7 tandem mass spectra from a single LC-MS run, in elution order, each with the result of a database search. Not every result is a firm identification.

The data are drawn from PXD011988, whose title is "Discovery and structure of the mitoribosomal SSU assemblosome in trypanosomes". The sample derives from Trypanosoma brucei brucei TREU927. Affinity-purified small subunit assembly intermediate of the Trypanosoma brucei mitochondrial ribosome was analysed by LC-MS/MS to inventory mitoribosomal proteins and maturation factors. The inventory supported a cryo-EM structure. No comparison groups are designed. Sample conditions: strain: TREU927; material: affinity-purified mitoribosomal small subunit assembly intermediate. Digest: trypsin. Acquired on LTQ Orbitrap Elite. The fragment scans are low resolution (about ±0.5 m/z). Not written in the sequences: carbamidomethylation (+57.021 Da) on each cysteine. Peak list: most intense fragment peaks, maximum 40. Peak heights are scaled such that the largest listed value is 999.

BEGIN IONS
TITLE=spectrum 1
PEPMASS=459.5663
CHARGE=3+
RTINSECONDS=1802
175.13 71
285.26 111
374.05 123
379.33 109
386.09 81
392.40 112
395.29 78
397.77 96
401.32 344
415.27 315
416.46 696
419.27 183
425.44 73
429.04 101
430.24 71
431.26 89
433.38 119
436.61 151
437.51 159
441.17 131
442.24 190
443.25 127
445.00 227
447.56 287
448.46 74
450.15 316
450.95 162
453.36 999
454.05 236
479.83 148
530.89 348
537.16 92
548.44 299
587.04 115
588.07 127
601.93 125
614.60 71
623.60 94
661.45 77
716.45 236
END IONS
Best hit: RLSDDELELMR - 0.99
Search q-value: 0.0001
Measured neutral mass: 1375.677 Da
Residues the ladder does not order: R1-D4, D5-E6, L9-M10
Marked peaks:
- y1, 175.13
- y3, 419.27
- y4, 548.44
- y5, 661.45
- y7^2, 453.36
- b6, 716.45
- b7^2, 415.27
- b8^2, 479.83
- y3-H2O, 401.32
- b5-H2O^2, 285.26
- b10^2 or y10-H2O^2, 601.93

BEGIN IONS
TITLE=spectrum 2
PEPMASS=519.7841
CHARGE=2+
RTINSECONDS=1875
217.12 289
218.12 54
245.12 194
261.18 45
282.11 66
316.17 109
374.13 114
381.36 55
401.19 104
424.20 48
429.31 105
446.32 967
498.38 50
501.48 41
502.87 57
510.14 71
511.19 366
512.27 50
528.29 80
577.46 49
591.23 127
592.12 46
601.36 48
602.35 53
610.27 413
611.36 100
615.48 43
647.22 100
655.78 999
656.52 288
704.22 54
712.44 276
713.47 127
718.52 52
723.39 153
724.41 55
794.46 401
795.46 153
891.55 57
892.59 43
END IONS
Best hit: FPALVSYNK - 0.99
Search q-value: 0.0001
Measured neutral mass: 1037.554 Da
Residues the ladder does not order: N8-K9
Marked peaks:
- y2, 261.18
- y3, 424.20
- y5, 610.27
- y6, 723.39
- y7, 794.46
- y8, 891.55
- y8^2, 446.32
- b2, 245.12
- b3, 316.17
- b4, 429.31
- b5, 528.29
- b6, 615.48
- a2, 217.12
- y5 M+1, 611.36
- y6 M+1, 724.41
- y7 M+1, 795.46

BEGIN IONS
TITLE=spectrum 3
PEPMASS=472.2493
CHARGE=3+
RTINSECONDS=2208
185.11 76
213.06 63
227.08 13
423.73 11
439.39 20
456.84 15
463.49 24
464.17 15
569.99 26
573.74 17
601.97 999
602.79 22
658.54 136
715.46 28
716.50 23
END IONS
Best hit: VLGMM(ox)IQGVWHK - 0.50; or VLGM(ox)MIQGVWHK - 0.40
Localization is not certain.
Measured neutral mass: 1413.726 Da
Marked peaks (best match):
- y10^2, 601.97
- y11^2, 658.54
- b2, 213.06
- a2, 185.11

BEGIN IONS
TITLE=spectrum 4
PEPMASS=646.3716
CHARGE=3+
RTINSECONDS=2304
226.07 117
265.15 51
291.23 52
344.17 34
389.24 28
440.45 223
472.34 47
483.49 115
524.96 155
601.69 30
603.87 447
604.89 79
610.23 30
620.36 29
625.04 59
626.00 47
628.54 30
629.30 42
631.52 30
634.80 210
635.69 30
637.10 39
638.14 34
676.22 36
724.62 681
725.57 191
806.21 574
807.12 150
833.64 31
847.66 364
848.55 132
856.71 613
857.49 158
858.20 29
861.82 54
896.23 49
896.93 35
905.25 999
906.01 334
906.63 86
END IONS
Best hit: KPTYPAALSELRLPQPR - 0.99
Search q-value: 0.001
Measured neutral mass: 1936.093 Da
Residues the ladder does not order: A6-E10, L11-R12, L13-Q15, P16-R17
Marked peaks:
- y5, 610.23
- y7^2, 440.45
- y12^2, 676.22
- y13^2, 724.62
- y13^3, 483.49
- y14^2, 806.21
- y15^2, 856.71
- y16^2, 905.25
- y16^3, 603.87
- b2, 226.07
- b15^2, 833.64
- y15-H2O^2, 847.66
- b4-H2O, 472.34

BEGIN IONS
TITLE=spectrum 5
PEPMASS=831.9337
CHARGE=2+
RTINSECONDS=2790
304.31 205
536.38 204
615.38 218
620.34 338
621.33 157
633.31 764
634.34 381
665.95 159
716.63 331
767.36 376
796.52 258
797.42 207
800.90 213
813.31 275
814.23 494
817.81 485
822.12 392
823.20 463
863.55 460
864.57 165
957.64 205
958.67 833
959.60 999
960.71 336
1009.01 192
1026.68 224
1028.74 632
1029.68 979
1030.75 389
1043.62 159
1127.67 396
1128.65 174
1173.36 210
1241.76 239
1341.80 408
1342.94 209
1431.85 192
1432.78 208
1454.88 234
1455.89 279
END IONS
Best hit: HALTITYGADGFQLR - 0.90
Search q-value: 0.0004
Measured neutral mass: 1661.853 Da
Residues the ladder does not order: H1-A2, T4-I5, G8-D10, G11-R15
Marked peaks:
- y5, 620.34
- y8, 863.55
- y9, 1026.68
- y10, 1127.67
- y12, 1341.80
- y13, 1454.88
- b5, 536.38
- b10, 1043.62
- b3-H2O, 304.31
- p-H2O^2, 823.20
- y5 M+1, 621.33
- y8 M+1, 864.57
- y10 M+1, 1128.65
- y12 M+1, 1342.94

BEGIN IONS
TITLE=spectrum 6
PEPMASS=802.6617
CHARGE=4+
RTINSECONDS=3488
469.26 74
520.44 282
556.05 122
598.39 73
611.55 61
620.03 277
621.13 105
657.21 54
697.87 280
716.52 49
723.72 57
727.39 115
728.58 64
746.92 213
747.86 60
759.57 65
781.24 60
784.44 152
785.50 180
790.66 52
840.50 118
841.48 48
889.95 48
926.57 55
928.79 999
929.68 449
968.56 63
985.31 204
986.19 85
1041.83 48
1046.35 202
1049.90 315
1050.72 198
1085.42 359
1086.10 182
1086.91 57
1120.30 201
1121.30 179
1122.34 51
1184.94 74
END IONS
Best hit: RAIQEELQAAELPEVLDEEVNRYHDLK - 0.90
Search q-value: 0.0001
Measured neutral mass: 3206.618 Da
Residues the ladder does not order: R1-Q4, P13-K27
Marked peaks:
- y15^2, 928.79
- y16^2, 985.31
- y17^2, 1049.90
- y18^2, 1085.42
- y20^2, 1184.94
- b4, 469.26
- b5, 598.39
- b6, 727.39
- b7, 840.50
- b8, 968.56
- b9^2, 520.44
- b10^2, 556.05
- b13-H2O^2, 716.52
- b6 M+1, 728.58
- b7 M+1, 841.48

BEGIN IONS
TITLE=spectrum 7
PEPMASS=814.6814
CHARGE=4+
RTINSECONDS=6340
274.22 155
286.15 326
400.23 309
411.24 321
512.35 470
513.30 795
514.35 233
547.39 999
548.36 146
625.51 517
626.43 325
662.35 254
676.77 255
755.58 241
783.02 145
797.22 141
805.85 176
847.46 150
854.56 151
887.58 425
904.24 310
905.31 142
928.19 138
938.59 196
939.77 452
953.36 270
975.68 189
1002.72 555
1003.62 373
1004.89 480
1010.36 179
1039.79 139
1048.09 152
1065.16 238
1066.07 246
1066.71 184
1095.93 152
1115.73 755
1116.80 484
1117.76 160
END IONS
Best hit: VALDENIVALQNALVSNIAQIQEFDPGFAR - 0.60
Measured neutral mass: 3254.696 Da
Marked peaks:
- y5, 547.39
- y5^2, 274.22
- y6, 662.35
- y8, 938.59
- y9, 1066.71
- y17^2, 953.36
- b7, 755.58
- b8, 854.56
- b18^2, 939.77
- b21^2, 1095.93
- y5 M+1, 548.36